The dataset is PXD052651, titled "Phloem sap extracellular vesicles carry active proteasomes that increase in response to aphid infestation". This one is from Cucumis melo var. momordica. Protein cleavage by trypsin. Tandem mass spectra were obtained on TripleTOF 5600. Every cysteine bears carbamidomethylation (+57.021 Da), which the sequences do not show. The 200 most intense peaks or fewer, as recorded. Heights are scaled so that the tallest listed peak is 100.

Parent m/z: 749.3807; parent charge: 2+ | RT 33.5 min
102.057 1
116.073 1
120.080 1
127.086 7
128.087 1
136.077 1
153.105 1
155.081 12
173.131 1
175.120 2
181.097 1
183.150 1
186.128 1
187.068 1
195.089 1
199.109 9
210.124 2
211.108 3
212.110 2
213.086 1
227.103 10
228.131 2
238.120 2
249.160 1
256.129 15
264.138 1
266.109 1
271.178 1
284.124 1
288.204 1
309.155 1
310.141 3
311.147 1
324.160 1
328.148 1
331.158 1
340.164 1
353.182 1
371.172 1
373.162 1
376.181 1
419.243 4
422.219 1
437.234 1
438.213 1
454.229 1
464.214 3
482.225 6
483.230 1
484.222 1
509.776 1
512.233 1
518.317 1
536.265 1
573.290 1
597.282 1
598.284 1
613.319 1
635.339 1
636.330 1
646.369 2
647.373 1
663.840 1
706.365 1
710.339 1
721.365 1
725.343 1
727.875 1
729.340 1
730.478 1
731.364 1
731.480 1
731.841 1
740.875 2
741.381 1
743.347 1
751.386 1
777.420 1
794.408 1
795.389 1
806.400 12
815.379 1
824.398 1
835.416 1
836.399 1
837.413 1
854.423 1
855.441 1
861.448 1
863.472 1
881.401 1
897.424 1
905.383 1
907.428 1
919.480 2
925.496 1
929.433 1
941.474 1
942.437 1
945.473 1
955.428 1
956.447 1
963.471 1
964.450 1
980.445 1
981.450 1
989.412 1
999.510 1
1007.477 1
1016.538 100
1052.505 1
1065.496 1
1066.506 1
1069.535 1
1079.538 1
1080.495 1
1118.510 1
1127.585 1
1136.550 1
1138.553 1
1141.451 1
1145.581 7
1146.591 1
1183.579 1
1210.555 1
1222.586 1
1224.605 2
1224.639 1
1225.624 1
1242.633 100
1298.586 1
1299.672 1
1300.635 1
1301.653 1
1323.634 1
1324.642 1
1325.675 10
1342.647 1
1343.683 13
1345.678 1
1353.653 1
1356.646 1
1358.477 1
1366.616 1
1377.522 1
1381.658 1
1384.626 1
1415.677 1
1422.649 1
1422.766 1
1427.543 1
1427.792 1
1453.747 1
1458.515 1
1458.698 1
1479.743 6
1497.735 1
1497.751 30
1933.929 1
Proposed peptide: GPTPEPLCQVMLR
Estimated probability: 0.99
Modified residues: only the fixed ones
Elemental formula: C64H108N18O19S2
Calculated mass: 1496.7480 Da
Matched peaks: 127.086: a2, 155.081: b2, 175.120: y1, 181.097: internal PT-H2O, 199.109: internal PT, 227.103: internal PE, 228.131: a3, 238.120: b3-H2O, 256.129: b3, 271.178: y2-NH3, 288.204: y2, 310.141: internal TPE-H2O, 311.147: internal TPE-H2O 13C, 328.148: internal TPE, 353.182: b4, 371.172: internal PLC, 419.243: y3, 454.229: a5, 464.214: b5-H2O, 482.225: b5, 483.230: b5 13C, 518.317: y4, 573.290: y9²⁺, 635.339: internal PTPEPL, 646.369: y5, 647.373: y5 13C, 663.840: y11-NH3²⁺, 729.340: internal PLCQVM, 740.875: precursor-NH3²⁺, 741.381: precursor-NH3²⁺ 13C, 806.400: y6, 919.480: y7, 980.445: b9, 981.450: b9 13C, 999.510: y8-NH3, 1016.538: y8, 1127.585: y9-H2O, 1145.581: y9, 1146.591: y9 13C, 1210.555: b11, 1224.639: y10-H2O, 1225.624: y10-NH3, 1242.633: y10, 1323.634: b12, 1324.642: b12 13C, 1325.675: y11-H2O, 1343.683: y11, 1497.751: precursor